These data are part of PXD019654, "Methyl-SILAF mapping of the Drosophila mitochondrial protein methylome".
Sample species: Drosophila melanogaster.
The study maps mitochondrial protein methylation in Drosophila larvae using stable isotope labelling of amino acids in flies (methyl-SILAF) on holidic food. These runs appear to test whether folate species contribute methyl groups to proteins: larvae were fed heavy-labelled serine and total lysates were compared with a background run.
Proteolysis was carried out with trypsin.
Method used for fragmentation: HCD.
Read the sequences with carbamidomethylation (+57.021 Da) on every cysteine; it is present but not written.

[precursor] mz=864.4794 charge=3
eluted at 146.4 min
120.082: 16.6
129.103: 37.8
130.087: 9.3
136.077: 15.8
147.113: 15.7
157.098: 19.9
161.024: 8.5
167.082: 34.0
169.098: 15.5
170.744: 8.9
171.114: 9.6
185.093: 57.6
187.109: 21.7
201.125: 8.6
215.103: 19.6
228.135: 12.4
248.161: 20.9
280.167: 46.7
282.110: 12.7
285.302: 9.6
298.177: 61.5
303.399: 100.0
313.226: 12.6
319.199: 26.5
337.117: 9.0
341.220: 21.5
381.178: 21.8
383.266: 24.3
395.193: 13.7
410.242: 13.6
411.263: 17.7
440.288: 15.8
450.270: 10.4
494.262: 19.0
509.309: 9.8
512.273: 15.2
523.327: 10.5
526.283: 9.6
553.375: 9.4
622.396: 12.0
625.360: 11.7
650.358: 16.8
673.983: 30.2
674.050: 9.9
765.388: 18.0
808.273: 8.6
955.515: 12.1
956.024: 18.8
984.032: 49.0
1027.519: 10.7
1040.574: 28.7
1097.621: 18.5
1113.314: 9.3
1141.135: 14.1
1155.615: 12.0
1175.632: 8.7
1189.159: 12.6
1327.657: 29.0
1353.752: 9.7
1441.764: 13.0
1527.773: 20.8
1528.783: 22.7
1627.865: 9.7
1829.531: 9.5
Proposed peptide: VDPSIIGGLIVSIGDKYVDMSIATK
Match confidence: almost certain, 99%
Calculated monoisotopic mass: 2590.3928 Da; Mass error: +9.1 ppm; Cleavages seen: 13 of 24; Residues the ladder does not order: V1-D2, P3-I5, G8-V11, S12-I13, G14-D15, Y17-V18, M20-I22
Explained peaks: y1 (147.113), y2 (248.161), y3 (319.199), y6 (650.358), y7 (765.388), y9 (1027.519), y10 (1155.615), y12 (1327.657), y14 (1527.773), y18++ (955.515), y19++ (984.032), y20++ (1040.574), y23++ (1189.159), b2 (215.103), b5 (512.273), b6 (625.360), y1-H2O (129.103), y1-NH3 (130.087), b4-H2O (381.178), b5-H2O (494.262), a2 (187.109), internal IGG (228.135), internal PSI-H2O (280.167), internal PSI (298.177), internal IIGG (341.220), internal GLIV (383.266), internal PSII (411.263), imm(Y) (136.077), y18++ 13C (956.024), y14 13C (1528.783)